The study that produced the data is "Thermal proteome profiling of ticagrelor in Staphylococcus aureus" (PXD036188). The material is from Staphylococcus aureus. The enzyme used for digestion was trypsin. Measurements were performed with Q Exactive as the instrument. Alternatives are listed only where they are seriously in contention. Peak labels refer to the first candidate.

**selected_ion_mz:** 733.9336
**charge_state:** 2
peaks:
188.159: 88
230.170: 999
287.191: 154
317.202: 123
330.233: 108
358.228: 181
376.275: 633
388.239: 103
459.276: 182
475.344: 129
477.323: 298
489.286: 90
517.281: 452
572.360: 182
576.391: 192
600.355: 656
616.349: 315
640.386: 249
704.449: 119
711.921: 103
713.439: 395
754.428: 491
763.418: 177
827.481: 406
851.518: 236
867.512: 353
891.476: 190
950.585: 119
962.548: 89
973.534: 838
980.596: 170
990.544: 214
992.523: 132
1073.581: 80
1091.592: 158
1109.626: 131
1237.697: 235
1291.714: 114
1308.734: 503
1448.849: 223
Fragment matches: 376.275 y(1); 475.344 y(2); 576.391 y(3); 704.449 y(4); 851.518 y(5); 950.585 y(6); 317.202 b(1); 388.239 b(2); 517.281 b(3); 616.349 b(4); 763.418 b(5); 891.476 b(6); 992.523 b(7); 1091.592 b(8); 1073.581 b(8)-H2O; 489.286 a(3); 230.170 intact tag
Leading candidate: (tmt)-SAEVFQTVK(tmt), probability 0.99
Modified residues: a TMT 6/10/11-plex tag on the N-terminus and a TMT 6/10/11-plex tag on K9
Molecular formula: C61[13C]8H113N13[15N]2O19
Precursor mass error: -1.3 ppm
Share of listed intensity explained: 40%
Bond coverage: 8 of 8
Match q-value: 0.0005
Precursor neutral mass: 1465.853 Da
Residues the ladder does not order: none